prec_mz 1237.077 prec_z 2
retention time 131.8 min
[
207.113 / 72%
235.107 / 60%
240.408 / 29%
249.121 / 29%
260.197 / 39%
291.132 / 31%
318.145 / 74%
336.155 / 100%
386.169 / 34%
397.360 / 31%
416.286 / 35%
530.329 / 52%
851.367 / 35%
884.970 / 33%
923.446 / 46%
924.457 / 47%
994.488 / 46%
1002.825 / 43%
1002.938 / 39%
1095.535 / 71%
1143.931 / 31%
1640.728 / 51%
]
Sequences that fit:
#1 SFTIGDNVDSDNITAN(+0.98)YDNGVLK | low
#2 SFTIGDNVDSDNITANYDN(+0.98)GVLK | very low
Same sequence; the site is what is uncertain.
Taxon: Chlorobaculum tepidum; Measured neutral mass: 2472.139 Da
Peaks accounted for for the leading candidate: 336.155 b3; 318.145 b3-H2O; 207.113 a2; 1095.535 y10; 235.107 b2; 530.329 y5; 924.457 y8 iso1; 923.446 y8; 994.488 y9; 260.197 y2; 416.286 y4; 386.169 int(GDNV); 249.121 int(FT)

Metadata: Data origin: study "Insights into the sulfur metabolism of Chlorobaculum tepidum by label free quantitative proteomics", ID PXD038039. Sample source (organism): Chlorobaculum tepidum TLS. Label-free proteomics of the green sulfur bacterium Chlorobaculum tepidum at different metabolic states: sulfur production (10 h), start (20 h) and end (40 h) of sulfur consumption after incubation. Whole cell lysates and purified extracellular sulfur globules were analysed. Proteins were proteolysed with trypsin. Method used for fragmentation: HCD.